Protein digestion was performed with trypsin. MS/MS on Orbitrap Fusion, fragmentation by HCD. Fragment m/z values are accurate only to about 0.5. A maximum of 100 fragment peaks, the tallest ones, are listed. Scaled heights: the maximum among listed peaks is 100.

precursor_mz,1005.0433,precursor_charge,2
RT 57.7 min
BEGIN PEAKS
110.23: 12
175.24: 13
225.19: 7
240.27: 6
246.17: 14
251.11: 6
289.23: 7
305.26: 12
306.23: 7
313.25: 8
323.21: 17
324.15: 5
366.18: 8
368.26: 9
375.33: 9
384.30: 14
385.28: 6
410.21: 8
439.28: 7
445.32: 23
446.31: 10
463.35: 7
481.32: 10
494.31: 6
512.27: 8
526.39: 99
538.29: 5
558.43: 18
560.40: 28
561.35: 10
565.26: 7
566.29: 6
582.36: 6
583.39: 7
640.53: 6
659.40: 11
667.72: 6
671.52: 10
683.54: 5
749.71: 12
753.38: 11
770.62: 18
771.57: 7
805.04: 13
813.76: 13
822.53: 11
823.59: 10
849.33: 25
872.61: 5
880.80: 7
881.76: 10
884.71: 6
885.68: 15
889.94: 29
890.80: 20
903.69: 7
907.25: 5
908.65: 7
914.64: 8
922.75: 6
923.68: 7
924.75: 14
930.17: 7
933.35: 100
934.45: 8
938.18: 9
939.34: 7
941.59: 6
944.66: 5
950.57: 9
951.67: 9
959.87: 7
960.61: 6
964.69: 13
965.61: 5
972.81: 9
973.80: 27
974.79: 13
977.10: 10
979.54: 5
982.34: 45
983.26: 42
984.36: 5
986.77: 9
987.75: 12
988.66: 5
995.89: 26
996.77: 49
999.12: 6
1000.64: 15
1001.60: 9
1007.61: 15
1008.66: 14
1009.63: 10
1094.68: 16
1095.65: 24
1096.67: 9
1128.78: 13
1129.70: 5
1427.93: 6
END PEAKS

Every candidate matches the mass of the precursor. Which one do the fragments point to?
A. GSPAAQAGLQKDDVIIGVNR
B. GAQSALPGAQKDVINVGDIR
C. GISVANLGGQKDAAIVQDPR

Option: A; peptide: GSPAAQAGLQKDDVIIGVNR. Matched ions (b and y): 23 for A, 8 for B and 2 for C.

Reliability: 99%
Assigned peaks: 175.24 (y1); 289.23 (y2); 445.32 (y4); 558.43 (y5); 671.52 (y6); 770.62 (y7); 885.68 (y8); 1000.64 (y9); 1128.78 (y10); 749.71 (y14++); 813.76 (y15++); 849.33 (y16++); 884.71 (y17++); 933.35 (y18++); 313.25 (b4); 384.30 (b5); 512.27 (b6); 583.39 (b7); 640.53 (b8); 753.38 (b9); 225.19 (b3-NH3); 366.18 (b5-H2O); 494.31 (b6-H2O); 446.31 (y4 isotope); 771.57 (y7 isotope); 1001.60 (y9 isotope); 1129.70 (y10 isotope)